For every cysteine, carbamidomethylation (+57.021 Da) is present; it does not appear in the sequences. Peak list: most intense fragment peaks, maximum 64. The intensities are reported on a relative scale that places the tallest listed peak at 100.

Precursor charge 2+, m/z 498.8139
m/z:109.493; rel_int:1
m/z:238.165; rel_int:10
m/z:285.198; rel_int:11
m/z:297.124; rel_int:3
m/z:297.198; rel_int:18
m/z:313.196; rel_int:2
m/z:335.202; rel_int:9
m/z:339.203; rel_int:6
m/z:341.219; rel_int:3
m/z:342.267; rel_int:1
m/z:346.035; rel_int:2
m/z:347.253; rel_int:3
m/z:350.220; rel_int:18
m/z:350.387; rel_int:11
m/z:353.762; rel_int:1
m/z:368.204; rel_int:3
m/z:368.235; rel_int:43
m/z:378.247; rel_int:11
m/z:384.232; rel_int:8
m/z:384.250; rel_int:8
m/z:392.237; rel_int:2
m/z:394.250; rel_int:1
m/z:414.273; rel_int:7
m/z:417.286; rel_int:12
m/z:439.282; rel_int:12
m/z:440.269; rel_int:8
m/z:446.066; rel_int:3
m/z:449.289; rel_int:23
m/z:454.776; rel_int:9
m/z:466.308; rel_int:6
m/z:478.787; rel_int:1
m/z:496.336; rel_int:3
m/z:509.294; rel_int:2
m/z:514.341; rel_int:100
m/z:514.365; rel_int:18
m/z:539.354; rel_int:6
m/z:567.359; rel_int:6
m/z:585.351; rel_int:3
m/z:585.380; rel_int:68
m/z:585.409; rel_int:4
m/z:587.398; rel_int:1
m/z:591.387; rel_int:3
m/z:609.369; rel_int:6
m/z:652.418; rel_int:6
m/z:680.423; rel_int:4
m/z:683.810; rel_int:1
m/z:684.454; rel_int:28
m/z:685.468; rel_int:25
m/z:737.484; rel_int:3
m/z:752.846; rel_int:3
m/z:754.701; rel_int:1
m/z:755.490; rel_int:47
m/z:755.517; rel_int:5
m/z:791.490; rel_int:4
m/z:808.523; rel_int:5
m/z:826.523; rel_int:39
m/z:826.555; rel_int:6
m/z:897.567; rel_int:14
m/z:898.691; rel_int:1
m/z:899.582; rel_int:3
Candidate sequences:
1. VAAAVAPAKAK: 99%
Formula: C45H81N13O12
Bonds covered: 7 of 10
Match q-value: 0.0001
Neutral mass: 995.613 Da
Residues whose order the peaks leave open: A8-K11
Explained peaks: y5 = 514.34 | y6 = 585.38 | y8 = 755.49 | internal APAK = 368.24 | y9 = 826.52 | y7 = 684.45 | y10++ = 449.29 | internal PAK = 297.20 | y10 = 897.57 | y4 = 417.29 | a4 = 285.20 | y8++ = 378.25 | b4 = 313.20 | b5-H2O = 394.25

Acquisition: Sample: Arabidopsis thaliana. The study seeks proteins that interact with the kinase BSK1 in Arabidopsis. Seedling proteins extracted in sucrose/Tris buffer, anti-GFP magnetic bead immunoprecipitation, DTT reduction, iodoacetamide alkylation, trypsin digestion; Easy-nLC 1200 coupled to timsTOF Pro LC-MS/MS. Sample conditions: material: seedlings; time: 10 days; extract: anti-GFP immunoprecipitation. The proteins were cleaved with trypsin. Instrument = timsTOF Pro; fragmentation = CID.